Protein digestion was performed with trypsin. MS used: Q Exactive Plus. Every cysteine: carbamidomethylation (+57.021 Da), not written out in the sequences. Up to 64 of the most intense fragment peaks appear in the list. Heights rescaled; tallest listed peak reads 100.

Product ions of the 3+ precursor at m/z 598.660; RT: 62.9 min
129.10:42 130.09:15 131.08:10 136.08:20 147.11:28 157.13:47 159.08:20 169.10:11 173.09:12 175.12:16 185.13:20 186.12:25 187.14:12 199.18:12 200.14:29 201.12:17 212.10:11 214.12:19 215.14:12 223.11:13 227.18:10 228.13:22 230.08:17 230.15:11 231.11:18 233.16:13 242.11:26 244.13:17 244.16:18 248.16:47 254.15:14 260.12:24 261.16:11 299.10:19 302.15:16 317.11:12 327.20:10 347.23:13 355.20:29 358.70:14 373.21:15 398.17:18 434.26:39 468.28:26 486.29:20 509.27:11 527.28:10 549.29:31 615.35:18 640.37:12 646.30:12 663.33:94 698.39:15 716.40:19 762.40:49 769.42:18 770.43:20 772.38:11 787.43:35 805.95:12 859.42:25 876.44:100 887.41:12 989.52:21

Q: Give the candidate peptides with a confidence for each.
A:
* TGTLLFTAINVNDSVTK: confident, 99%

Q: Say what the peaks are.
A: 129.10 y1-H2O | 130.09 y1-NH3 | 131.08 a2 | 147.11 y1 | 157.13 AI-CO internal | 159.08 b2 | 173.09 TA internal | 185.13 AI internal | 186.12 NV-CO internal | 187.14 TL-CO internal | 199.18 LL-CO internal | 200.14 IN-CO internal | 201.12 VT internal | 214.12 NV internal | 215.14 TL internal | 227.18 LL internal | 228.13 IN internal | 230.08 ND internal | 230.15 y2-H2O | 233.16 LF-CO internal | 242.11 b3-H2O | 248.16 y2 | 260.12 b3 | 261.16 LF internal | 299.10 NDS-H2O internal | 317.11 NDS internal | 327.20 INV internal | 347.23 y3 | 355.20 b4-H2O | 373.21 b4 | 434.26 y4 | 468.28 b5-H2O | 486.29 b5 | 549.29 y5 | 615.35 b6-H2O | 646.30 y6-NH3 | 663.33 y6 | 716.40 b7-H2O | 762.40 y7 | 787.43 b8-H2O | 859.42 y8-NH3 | 876.44 y8 | 989.52 y9

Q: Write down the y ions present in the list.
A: y1, y2, y3, y4, y5, y6, y7, y8 and y9.